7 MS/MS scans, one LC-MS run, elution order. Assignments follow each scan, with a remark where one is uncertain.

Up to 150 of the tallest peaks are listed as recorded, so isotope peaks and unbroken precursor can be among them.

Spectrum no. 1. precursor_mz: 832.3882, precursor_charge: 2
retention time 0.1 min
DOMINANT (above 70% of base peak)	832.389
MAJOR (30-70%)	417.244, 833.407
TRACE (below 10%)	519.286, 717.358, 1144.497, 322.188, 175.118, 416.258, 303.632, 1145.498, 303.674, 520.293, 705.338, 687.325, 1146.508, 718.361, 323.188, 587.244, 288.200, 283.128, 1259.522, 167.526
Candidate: no peptide assigned
Observed mass: 1662.762 Da

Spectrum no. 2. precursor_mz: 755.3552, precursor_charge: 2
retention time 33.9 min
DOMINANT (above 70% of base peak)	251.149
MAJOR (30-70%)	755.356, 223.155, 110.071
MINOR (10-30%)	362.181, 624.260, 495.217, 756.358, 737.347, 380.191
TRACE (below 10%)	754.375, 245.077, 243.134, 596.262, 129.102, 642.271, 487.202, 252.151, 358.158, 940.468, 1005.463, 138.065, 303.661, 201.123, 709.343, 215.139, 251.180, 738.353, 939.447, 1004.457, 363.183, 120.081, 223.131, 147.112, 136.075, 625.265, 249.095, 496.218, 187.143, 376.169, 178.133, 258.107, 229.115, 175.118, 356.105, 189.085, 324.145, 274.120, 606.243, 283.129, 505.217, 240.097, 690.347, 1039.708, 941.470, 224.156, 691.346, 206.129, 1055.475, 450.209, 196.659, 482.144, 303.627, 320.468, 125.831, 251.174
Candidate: unassigned
Observed mass: 1508.696 Da

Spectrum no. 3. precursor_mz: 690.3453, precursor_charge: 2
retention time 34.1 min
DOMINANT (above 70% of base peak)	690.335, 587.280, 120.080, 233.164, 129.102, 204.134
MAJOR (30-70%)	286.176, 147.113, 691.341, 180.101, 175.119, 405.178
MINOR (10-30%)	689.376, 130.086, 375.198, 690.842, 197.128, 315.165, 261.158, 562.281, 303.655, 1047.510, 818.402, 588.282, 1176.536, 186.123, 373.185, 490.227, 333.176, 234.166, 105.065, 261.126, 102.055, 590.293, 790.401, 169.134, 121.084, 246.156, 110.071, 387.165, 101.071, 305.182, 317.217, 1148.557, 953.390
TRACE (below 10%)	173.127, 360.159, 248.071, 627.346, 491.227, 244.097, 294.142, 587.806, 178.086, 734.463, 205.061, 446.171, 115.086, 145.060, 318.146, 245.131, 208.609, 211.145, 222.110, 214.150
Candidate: no peptide assigned
Observed mass: 1378.676 Da

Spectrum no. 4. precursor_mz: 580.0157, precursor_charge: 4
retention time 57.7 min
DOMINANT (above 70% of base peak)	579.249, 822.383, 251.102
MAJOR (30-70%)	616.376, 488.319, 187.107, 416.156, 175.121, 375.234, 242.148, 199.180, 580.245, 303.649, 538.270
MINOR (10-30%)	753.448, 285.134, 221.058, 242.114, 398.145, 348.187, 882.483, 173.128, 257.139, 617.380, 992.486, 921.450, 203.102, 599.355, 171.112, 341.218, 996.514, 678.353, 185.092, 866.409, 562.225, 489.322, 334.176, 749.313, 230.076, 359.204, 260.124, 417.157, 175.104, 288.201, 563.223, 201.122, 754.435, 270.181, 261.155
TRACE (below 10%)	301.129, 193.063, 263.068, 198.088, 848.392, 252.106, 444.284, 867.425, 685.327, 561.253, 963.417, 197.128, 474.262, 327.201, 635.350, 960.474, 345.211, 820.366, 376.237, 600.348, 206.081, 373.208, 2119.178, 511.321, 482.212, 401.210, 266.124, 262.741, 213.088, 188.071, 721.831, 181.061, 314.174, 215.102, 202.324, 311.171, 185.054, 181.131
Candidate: DYHFK(+58.01)VDNDENEHQLSLR
Confidence: moderate, 75%
Observed mass: 2316.034 Da
Marked peaks: y1 = 175.121, a2 = 251.102, a2 13C = 252.106, y2 = 288.201, y3 = 375.234, y3 13C = 376.237, b3-H2O = 398.145, b3 = 416.156, b3 13C = 417.157, b7^2 = 482.212, y4 = 488.319, y4 13C = 489.322, y5-NH3 = 599.355, y5 = 616.376, y5 13C = 617.380, b5 = 749.313, b6 = 848.392, y7 = 882.483, b7 = 963.417, y8 = 996.514

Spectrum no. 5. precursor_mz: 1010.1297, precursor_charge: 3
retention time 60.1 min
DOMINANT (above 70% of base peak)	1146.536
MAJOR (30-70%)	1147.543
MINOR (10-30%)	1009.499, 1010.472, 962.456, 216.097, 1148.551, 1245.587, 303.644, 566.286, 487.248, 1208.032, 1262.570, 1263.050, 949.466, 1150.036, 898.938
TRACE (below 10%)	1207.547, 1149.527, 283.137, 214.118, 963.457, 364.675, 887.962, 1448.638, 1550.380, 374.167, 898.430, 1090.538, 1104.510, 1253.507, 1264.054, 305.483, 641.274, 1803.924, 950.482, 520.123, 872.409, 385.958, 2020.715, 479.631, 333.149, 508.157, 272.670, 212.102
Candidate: ASTNIQDTEGNTPLHLAC(+57.02)DEER(+0.98)VEEAK
Confidence: very low, 20%
Not ruled out: ASTNIQDTEGN(+0.98)TPLHLAC(+57.02)DEERVEEAK (very low, 5%)
Observed mass: 3027.367 Da
Marked peaks (top candidate): b4 = 374.167, b5 = 487.248, y15^2 = 898.938, y16^2 = 949.466, b18^2 = 962.456, y21^2 = 1207.547, y22-H2O^2 = 1262.570, y22-NH3^2 = 1263.050

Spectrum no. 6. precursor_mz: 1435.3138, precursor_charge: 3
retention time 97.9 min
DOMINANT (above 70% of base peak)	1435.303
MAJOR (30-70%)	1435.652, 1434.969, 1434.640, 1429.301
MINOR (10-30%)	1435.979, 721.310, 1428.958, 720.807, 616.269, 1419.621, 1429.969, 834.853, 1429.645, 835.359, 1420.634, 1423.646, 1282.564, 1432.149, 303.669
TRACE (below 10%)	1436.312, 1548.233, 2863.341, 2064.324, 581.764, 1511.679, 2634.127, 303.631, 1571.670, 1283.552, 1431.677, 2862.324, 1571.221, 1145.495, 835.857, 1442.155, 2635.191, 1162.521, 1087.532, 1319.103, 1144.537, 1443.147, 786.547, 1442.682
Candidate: RSAAEMYGSVTEHPSPSPLLSSSFDLDYDFQRDYYDR isolated at M+2
Confidence: low, 60%
Observed mass: 4302.920 Da (M+2 peak)
Marked peaks: y8^2 = 581.764, y4 = 616.269, y10^2 = 720.807, y10^2 13C = 721.310, y8-NH3 = 1145.495, y8 = 1162.521, b12 = 1282.564, b13 = 1419.621, b13 13C = 1420.634, precursor-NH3^3 = 1428.958, precursor-NH3^3 13C = 1429.301, precursor-NH3^3 13C2 = 1429.645, precursor-NH3^3 13C3 = 1429.969, precursor^3 = 1434.640, precursor^3 13C = 1434.969, precursor^3 13C2 = 1435.303, y24^2 = 1442.155, b27 = 2862.324, b27 13C = 2863.341

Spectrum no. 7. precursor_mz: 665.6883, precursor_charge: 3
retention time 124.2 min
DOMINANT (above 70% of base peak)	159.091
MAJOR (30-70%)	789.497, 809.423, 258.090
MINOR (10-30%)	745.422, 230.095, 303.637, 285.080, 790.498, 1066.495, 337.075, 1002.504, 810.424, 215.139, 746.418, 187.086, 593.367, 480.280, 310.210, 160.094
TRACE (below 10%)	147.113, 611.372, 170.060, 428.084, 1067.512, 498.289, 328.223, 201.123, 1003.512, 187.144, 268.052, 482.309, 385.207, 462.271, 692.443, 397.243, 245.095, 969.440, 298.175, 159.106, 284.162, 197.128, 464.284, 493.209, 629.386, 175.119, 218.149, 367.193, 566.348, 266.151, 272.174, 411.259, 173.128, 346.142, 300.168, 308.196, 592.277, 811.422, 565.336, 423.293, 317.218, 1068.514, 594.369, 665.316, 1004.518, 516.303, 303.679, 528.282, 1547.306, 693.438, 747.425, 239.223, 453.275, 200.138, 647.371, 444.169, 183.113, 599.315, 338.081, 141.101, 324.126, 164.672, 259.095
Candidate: LSTLTLLWPC(+57.02)PM(+15.99)TFVAK isolated at M+1
Confidence: very high, 98%
Modified residues: carbamidomethylation on C10 and oxidation on M12 | Organism: Homo sapiens | Observed mass: 1994.043 Da (M+1 peak) | Residues whose order the peaks leave open: L1-S2, T3-T5, L7-W8, P9-C10, P11-M12
Marked peaks: y1 = 147.113, Imm-W = 159.091, Imm-W 13C = 160.094, a2 = 173.128, b2-H2O = 183.113, y2-H2O = 200.138, b2 = 201.123, y2 = 218.149, b3-H2O = 284.162, internal LTL-H2O = 310.210, y3 = 317.218, internal LTL = 328.223, internal PM(+15.99)T = 346.142, b4-H2O = 397.243, internal WPC(+57.02) = 444.169, y4 = 464.284, internal PM(+15.99)TF = 493.209, b5-H2O = 498.289, b5 = 516.303, y5 = 565.336, internal PM(+15.99)TFV = 592.277, b6-H2O = 611.372, b6 = 629.386, y7-CH4SO = 745.422, y7-CH4SO 13C = 746.418, y7-CH4SO 13C2 = 747.425, y7 = 809.423, y7 13C = 810.424, y7 13C2 = 811.422, y9-CH4SO = 1002.504, y9-CH4SO 13C = 1003.512, y9-CH4SO 13C2 = 1004.518, y9 = 1066.495

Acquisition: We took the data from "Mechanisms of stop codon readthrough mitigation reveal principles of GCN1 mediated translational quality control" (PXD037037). The study's record names Caenorhabditis elegans and Homo sapiens. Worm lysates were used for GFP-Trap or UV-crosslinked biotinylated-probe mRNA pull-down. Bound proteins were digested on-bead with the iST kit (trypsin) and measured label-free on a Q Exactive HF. Cleavage enzyme: trypsin. Instrument: Q Exactive HF (fragmentation by HCD).